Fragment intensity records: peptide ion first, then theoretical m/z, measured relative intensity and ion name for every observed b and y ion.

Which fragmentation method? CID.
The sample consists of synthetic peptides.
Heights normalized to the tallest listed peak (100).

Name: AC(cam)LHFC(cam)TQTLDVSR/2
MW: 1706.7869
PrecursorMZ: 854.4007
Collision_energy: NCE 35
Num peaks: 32
262.151 6 y2
345.159 4 b3
361.219 19 y3
460.246 2 y8++
476.246 12 y4
482.218 28 b4
540.261 3 y9++
560.239 2 b9++
589.330 13 y5
613.795 2 y10++
616.781 7 b10++
629.286 32 b5
674.295 13 b11++
682.325 85 y11++
690.378 20 y6
723.829 4 b12++
738.867 34 y12++
767.345 4 b13++
789.317 24 b6
818.437 26 y7
890.365 5 b7
919.484 26 y8
1018.423 8 b8
1079.515 92 y9
1119.471 7 b9
1226.583 100 y10
1232.555 9 b10
1347.582 29 b11
1363.642 22 y11
1446.650 8 b12
1476.726 5 y12
1533.682 5 b13

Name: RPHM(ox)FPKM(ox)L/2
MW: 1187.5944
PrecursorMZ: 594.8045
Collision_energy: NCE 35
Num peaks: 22
254.161 100 b2
279.137 18 y2
326.180 1 y5++
343.166 5 b5++
391.220 11 b3
391.692 4 b6++
399.698 4 y6++
407.232 6 y3
455.739 33 b7++
468.228 4 y7++
504.285 42 y4
516.754 4 y8++
529.257 82 b8++
538.255 50 b4
651.353 12 y5
685.324 48 b5
782.377 2 b6
798.389 7 y6
910.472 58 b7
935.448 93 y7
1032.500 3 y8
1057.507 4 b8

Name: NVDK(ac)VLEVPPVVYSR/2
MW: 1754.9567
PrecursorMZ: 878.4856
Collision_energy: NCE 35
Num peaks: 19
425.214 3 y3
499.251 3 b4
524.283 7 y4
579.830 10 y10++
598.320 8 b5
711.404 7 b6
714.417 1 y12++
720.404 1 y6
747.914 11 b13++
817.457 100 y7
840.446 18 b7
916.525 21 y8
939.515 56 b8
1045.568 12 y9
1158.652 15 y10
1232.688 3 b11
1257.720 4 y11
1331.757 3 b12
1494.820 2 b13

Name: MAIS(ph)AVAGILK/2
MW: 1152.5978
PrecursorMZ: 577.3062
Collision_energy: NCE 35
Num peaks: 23
203.085 19 b2
251.173 1 y5++
260.197 26 y2
300.708 2 y6++
316.169 20 b3
373.281 13 y3
419.725 10 y8++
430.302 40 y4
476.267 95 y9++
483.167 100 b4
501.340 73 y5
511.786 26 y10++
554.204 31 b5
600.408 36 y6
653.273 13 b6
671.445 21 y7
724.310 12 b7
781.331 7 b8
838.443 50 y8
894.415 20 b9
951.527 20 y9
1007.500 11 b10
1022.565 9 y10

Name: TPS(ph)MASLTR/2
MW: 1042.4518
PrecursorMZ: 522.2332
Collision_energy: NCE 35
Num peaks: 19
175.119 14 y1
199.108 35 b2
274.164 2 y5++
276.167 21 y2
339.684 3 y6++
366.106 22 b3
389.251 17 y3
423.183 34 y7++
471.709 100 y8++
476.283 73 y4
497.147 18 b4
547.320 60 y5
568.184 18 b5
655.216 4 b6
678.360 29 y6
768.300 4 b7
845.359 29 y7
869.347 5 b8
942.411 2 y8

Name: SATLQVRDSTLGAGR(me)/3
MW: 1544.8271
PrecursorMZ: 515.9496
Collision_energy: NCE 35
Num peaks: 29
159.076 2 b2
187.611 2 y4++
244.153 6 y5++
246.156 6 y2
260.124 2 b3
317.193 13 y3
373.208 4 b4
374.215 100 y4
378.722 3 b7++
436.235 3 b8++
473.757 11 y9++
479.751 9 b9++
487.299 28 y5
501.267 5 b5
523.291 10 y10++
530.275 16 b10++
586.817 35 b11++
587.320 45 y11++
588.346 8 y6
600.335 2 b6
615.328 10 b12++
643.862 10 y12++
650.846 9 b13++
675.378 2 y7
679.357 1 b14++
694.386 54 y13++
790.405 3 y8
958.495 2 b9
1059.543 4 b10

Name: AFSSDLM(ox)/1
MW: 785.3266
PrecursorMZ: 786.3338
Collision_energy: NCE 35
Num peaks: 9
279.137 21 y2
306.145 2 b3
393.177 1 b4
394.164 10 y3
481.196 17 y4
508.204 18 b5
568.228 47 y5
621.288 100 b6
715.297 2 y6

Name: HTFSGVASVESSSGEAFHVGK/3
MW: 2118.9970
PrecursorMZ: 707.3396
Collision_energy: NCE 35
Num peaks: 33
204.134 5 y2
220.634 5 y4++
303.203 32 y3
329.687 25 y6++
386.182 17 b3
422.719 26 y8++
440.262 80 y4
466.235 5 y9++
473.214 7 b4
508.246 15 b10++
551.762 14 b11++
587.330 61 y5
595.278 6 b12++
617.789 32 y12++
629.304 34 b6
658.367 51 y6
700.341 5 b7
787.373 70 b8
795.892 9 y16++
844.431 89 y8
886.442 39 b9
909.408 60 b18++
931.463 38 y9
941.453 100 y19++
958.942 90 b19++
991.976 11 y20++
1015.484 17 b10
1018.495 51 y10
1102.516 7 b11
1105.527 58 y11
1189.548 5 b12
1234.570 34 y12
1276.580 8 b13